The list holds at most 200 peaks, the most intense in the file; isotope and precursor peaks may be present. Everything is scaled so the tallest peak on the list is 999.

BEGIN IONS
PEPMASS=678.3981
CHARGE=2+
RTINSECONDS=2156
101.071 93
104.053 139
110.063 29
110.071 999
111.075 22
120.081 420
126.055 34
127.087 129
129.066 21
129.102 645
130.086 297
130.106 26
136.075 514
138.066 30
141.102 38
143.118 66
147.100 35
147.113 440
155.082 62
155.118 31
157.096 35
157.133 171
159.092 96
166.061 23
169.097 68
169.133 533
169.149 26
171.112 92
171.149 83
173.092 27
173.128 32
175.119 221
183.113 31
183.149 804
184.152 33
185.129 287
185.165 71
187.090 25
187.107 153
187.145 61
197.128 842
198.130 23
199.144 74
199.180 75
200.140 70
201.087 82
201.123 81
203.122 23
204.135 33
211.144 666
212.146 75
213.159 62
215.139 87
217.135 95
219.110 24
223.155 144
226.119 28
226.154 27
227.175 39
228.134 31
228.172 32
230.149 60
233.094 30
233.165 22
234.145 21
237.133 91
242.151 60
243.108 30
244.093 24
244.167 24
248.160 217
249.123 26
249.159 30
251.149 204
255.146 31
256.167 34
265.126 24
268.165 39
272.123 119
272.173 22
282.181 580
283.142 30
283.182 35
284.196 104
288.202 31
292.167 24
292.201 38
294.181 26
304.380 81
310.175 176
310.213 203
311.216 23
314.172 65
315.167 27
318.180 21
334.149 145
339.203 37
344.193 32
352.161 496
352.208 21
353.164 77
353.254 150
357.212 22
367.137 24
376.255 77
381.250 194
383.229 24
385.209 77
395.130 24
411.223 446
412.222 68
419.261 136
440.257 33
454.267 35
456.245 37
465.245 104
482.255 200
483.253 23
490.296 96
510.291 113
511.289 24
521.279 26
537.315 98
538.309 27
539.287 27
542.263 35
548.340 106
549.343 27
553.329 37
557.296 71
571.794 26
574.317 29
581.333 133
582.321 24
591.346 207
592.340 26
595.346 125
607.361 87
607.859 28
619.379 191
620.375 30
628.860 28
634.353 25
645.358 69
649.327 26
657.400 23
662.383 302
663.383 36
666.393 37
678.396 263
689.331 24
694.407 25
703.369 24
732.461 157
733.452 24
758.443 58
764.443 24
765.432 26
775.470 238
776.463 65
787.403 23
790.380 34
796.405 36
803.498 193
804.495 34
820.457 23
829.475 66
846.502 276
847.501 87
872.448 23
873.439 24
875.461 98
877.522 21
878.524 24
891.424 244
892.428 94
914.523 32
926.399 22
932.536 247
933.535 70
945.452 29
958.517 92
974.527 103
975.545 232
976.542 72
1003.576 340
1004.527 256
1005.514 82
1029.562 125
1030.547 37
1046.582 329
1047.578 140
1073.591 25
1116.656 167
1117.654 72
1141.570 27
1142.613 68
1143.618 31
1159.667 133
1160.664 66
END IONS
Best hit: VPLAEALATAK[Carbamyl]TK
How sure: probable
Formula: C60H106N16O19; Monoisotopic mass: 1354.7820 Da; Error: -0.3 ppm; Explained intensity: 40%; Backbone bonds with an ion: 12 of 12
Labelled peaks: 197.128 b2, 129.102 y1-H2O, 282.181 PLA internal, 169.133 a2, 411.223 PLAE internal, 147.113 y1, 1046.582 y10, 662.383 y6, 130.086 y1-NH3, 846.502 y8, 678.396 precursor^2+, 775.470 y7, 975.545 y9, 248.160 y2, 591.346 y5, 310.213 b3, 381.250 b4, 353.254 a4, 1047.578 y10 M+1, 419.261 y3, 581.333 b6, 1159.667 y11, 595.346 PLAEAL internal, 1029.562 y10-NH3, 272.123 AEA internal, 510.291 b5, 490.296 y4, 958.517 y9-NH3, 847.501 y8 M+1, 385.209 LAEA internal, 976.542 y9 M+1, 645.358 y6-NH3, 412.222 PLAE internal M+1, 1160.664 y11 M+1, 829.475 y8-NH3, 314.172 LAE internal, 230.149 y2-H2O, 758.443 y7-NH3, 292.201 b3-H2O, 663.383 y6 M+1, 283.182 PLA internal M+1, 256.167 ALA internal, 344.193 TAK[Carbamyl] internal, 574.317 y5-NH3, 628.860 y12^2+, 130.106 y1-H2O M+1, 694.407 b7, 198.130 b2 M+1, 311.216 b3 M+1, 357.212 ALAT internal

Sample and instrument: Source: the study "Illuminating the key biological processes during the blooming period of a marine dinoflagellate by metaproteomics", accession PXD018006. Derived from Prorocentrum donghaiense. Trypsin digestion, Strata-X C18 desalting, high-pH reversed-phase fractionation into 10 fractions, each analysed twice by nano-LC-MS/MS on a Q Exactive HF, data-dependent top-30 acquisition, label-free. Sample conditions: material: cells (field phytoplankton); setting: coastal sea, dinoflagellate bloom area; extract: tryptic peptides, high-pH reversed-phase fraction. Protein cleavage by trypsin. The mass spectrometer used was Q Exactive HF, with HCD as the fragmentation method.